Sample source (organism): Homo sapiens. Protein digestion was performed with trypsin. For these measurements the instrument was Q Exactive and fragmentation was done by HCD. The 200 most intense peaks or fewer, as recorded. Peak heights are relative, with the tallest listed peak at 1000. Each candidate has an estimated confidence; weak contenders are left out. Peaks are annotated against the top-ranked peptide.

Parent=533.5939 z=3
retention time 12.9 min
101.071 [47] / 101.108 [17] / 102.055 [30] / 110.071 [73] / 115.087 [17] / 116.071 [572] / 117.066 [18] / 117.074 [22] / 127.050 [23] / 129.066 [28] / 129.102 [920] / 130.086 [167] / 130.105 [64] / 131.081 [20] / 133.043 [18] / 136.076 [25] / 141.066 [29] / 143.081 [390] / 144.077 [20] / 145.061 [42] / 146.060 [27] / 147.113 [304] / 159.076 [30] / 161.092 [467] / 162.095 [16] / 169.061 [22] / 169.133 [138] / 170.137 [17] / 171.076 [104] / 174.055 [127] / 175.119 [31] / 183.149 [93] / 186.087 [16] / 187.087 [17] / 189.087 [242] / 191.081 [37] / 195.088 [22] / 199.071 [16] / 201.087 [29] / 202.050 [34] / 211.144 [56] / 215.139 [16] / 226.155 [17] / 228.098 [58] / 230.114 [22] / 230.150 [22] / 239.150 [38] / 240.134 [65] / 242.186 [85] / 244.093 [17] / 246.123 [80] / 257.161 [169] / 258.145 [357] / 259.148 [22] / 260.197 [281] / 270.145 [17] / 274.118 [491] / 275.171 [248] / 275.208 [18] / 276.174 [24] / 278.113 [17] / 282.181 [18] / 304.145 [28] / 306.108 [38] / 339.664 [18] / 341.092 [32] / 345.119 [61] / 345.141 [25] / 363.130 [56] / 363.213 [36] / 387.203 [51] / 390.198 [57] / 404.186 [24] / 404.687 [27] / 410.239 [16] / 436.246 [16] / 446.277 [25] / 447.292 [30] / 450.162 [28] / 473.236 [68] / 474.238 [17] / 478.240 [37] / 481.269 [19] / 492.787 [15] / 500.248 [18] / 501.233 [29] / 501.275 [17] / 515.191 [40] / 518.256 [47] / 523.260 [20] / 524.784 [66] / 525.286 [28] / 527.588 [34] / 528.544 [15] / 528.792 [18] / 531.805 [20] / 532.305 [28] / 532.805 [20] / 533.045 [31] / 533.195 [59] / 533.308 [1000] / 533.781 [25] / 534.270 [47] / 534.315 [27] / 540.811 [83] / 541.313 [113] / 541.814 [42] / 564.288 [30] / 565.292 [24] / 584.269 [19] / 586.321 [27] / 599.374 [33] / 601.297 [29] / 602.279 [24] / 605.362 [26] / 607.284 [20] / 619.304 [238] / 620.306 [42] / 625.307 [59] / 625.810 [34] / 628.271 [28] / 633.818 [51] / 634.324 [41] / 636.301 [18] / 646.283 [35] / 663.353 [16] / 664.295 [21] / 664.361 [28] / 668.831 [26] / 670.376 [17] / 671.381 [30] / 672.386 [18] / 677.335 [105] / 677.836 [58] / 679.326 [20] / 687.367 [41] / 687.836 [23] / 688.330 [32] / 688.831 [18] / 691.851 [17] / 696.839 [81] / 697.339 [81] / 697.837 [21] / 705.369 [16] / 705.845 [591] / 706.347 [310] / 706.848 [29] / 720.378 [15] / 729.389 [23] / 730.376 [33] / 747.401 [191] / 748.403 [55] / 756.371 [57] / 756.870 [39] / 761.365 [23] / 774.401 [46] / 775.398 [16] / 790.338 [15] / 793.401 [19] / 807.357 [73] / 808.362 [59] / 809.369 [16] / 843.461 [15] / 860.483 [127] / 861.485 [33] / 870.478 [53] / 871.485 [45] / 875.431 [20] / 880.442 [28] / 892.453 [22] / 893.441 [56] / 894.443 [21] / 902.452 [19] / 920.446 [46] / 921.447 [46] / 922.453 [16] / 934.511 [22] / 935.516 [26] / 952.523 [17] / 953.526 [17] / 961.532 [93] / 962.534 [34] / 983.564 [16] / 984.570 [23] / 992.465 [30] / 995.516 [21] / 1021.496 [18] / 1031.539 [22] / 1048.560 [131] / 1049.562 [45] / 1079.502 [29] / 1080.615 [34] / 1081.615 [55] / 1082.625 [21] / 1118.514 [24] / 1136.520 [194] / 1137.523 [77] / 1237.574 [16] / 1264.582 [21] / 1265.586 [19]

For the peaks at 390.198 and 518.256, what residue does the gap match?
Measured gap 128.058 versus residue mass 128.059: a match to glutamine (Q).

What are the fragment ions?
147.113 y1 | 275.171 y2 | 390.198 y3 | 518.256 y4 | 619.304 y5 | 747.401 y6 | 860.483 y7 | 961.532 y8 | 481.269 y8++ | 1048.560 y9 | 524.784 y9++ | 633.818 y10++ | 677.335 y11++ | 705.845 y12++ | 756.371 y13++ | 189.087 b2 | 129.102 y1-H2O | 130.086 y1-NH3 | 257.161 y2-H2O | 258.145 y2-NH3 | 187.087 y3-NH3++ | 500.248 y4-H2O | 501.233 y4-NH3 | 601.297 y5-H2O | 602.279 y5-NH3 | 729.389 y6-H2O | 730.376 y6-NH3 | 843.461 y7-NH3 | 1031.539 y9-NH3 | 625.307 y10-NH3++ | 696.839 y12-H2O++ | 697.339 y12-NH3++ | 171.076 b2-H2O | 228.098 b3-H2O | 161.092 a2 | 527.588 prec-H2O+++ | 117.066 int. GS-CO | 127.050 int. GS-H2O | 131.081 int. TG-CO | 141.066 int. TG-H2O | 145.061 int. GS | 159.076 int. TG | 215.139 int. TL | 230.114 int. TQ | 230.150 int. KT | 242.186 int. LK | 244.093 int. QD | 278.113 int. SW[Dioxidation]-CO | 306.108 int. SW[Dioxidation] | 345.119 int. GSW[Dioxidation]-H2O | 345.141 int. TQD | 363.130 int. GSW[Dioxidation] | 450.162 int. GSW[Dioxidation]S | 473.236 int. KTQD | 101.071 imm. Q | 101.108 imm. K | 130.105 y1-H2O M+1 | 162.095 a2 M+1 | 259.148 y2-NH3 M+1 | 276.174 y2 M+1 | 474.238 int. KTQD M+1 | 525.286 y9++ M+1 | 620.306 y5 M+1 | 625.810 y10-NH3++ M+1 | 634.324 y10++ M+1 | 677.836 y11++ M+1 | 697.837 y12-NH3++ M+1 | 706.347 y12++ M+1 | 706.848 y12++ M+2 | 748.403 y6 M+1 | 756.870 y13++ M+1 | 861.485 y7 M+1 | 962.534 y8 M+1 | 1049.562 y9 M+1

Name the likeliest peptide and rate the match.
STGSW[Dioxidation]STLKTQDQK, probability 90%

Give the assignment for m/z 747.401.
m/z 747.401 corresponds to y6, i.e. the last 6 residues (KTQDQK), charge 1+.

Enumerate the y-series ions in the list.
y1, y2, y3, y4, y5, y6, y7, y8, y9, y10, y11, y12 and y13.

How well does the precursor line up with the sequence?
The expected m/z is 533.5934, making the error +0.9 ppm.

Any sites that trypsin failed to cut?
The count is 1, after K9.